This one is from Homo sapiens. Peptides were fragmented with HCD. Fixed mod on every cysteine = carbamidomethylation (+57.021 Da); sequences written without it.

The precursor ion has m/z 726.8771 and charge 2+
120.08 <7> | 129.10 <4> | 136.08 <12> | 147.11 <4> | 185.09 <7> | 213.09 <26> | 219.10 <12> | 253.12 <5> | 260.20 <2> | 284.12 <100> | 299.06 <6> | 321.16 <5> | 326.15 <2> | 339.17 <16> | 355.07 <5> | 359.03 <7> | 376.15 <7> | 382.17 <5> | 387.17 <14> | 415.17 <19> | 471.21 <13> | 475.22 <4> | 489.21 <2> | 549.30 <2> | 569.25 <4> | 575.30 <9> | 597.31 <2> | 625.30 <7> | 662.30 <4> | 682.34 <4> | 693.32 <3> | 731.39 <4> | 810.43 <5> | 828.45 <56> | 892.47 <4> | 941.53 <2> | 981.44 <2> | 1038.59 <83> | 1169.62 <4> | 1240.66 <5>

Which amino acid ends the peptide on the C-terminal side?
Lysine, written K.

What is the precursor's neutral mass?
Applying (m/z − 1.00728) × 2 yields 1451.740 Da.

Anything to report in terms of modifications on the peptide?
None to report.

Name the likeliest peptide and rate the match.
1. PDAMPLPGVGEELK, probability 0.99

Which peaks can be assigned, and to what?
129.10,y1-H2O+
147.11,y1+
185.09,a2+
213.09,b2+
260.20,y2+
284.12,b3+
387.17,a4+
415.17,b4+
569.25,int(PGVGEE)
575.30,y5+
597.31,a6+
625.30,b6+
731.39,y7+
810.43,y8-H2O+
828.45,y8+
941.53,y9+
1038.59,y10+
1169.62,y11+
1240.66,y12+

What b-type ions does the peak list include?
b2, b3, b4 and b6.